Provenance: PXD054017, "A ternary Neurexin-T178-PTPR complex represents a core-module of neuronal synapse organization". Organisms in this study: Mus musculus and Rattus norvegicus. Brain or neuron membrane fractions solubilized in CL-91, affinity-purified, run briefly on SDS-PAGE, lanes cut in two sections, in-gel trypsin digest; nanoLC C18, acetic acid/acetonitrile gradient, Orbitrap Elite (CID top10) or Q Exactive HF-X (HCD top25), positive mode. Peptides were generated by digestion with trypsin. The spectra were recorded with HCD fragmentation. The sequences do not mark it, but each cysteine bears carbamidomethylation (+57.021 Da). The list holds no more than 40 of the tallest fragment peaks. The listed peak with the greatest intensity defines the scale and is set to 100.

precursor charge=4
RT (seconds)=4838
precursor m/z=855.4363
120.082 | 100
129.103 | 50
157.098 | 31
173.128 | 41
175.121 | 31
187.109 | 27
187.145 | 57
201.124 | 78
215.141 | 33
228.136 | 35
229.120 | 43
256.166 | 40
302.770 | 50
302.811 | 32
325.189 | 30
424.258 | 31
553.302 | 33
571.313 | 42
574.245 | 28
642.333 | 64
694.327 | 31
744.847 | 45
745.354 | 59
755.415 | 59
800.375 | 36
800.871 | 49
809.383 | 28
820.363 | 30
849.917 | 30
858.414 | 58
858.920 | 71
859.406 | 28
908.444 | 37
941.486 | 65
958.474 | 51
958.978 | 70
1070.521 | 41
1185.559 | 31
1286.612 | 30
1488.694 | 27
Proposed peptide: GVVESVVTIEDDFITVVQTTTDEGELGSHSVR
Confidence in the match: 0.90
Modified residues: none | Formula: C146H236N38O56 | Monoisotopic mass: 3417.6787 Da | Mass error: +10.9 ppm | Bond coverage: 14 of 31 | From protein: Microtubule-associated protein 2 (Map2, P15146) | Location: 1286-1317 | Species: Rattus norvegicus | Neutral mass: 3417.716 Da | Order not shown by the fragments: G1-V2, E4-V6, V7-I14, T15-V16, V17-Q18, G24-E25, G27-V31
Ions assigned:
120.082,imm. F
129.103,a2
157.098,b2
173.128,internal VT-CO
175.121,y1
187.109,internal SV
187.145,internal TI-CO
201.124,internal VT
215.141,internal TI
228.136,internal VQ
229.120,internal VE
256.166,b3
553.302,b6-H2O
571.313,b6
642.333,y6
694.327,y13^2
744.847,y14^2
745.354,y14^2 M+1
755.415,y7
800.375,y15-NH3^2
800.871,y15-NH3^2 M+1
849.917,y16-NH3^2
858.414,y16^2
858.920,y16^2 M+1
941.486,y9
958.474,y18^2
958.978,y18^2 M+1
1070.521,y10
1185.559,y11
1286.612,y12
1488.694,y14